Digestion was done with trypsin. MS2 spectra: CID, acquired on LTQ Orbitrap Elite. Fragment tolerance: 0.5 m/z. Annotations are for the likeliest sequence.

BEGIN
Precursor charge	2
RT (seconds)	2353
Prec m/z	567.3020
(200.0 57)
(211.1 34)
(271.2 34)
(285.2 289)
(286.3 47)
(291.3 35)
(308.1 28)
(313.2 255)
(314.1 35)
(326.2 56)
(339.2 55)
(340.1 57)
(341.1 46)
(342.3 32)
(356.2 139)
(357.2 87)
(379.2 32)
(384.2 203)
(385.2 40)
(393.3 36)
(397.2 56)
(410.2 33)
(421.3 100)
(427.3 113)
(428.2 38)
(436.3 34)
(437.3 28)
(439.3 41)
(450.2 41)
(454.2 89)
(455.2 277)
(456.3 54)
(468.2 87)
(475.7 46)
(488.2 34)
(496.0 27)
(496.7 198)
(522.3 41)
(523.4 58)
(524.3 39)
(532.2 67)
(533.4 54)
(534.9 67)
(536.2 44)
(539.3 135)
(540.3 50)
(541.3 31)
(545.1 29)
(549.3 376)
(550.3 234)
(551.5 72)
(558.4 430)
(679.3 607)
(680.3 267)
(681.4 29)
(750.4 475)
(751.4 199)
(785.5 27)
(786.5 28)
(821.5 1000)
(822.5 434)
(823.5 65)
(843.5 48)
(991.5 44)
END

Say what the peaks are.
y3 291.3 | y4 454.2 | y6 679.3 | y6²⁺ 340.1 | y7 750.4 | y8 821.5 | y9²⁺ 468.2 | y10 991.5 | y10²⁺ 496.7 | b4 313.2 | b5 384.2 | b6 455.2 | b9 843.5 | a4 285.2 | a5 356.2 | a6 427.3 | precursor-H2O²⁺ 558.4 | b5 13C 385.2 | b6 13C 456.3 | y7 13C 751.4 | y8 13C 822.5

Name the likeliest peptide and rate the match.
AAGIAAPQYSGK, very strong

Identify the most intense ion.
What appears at m/z 821.5 is y8, namely the last 8 residues (AAPQYSGK), charge 1+.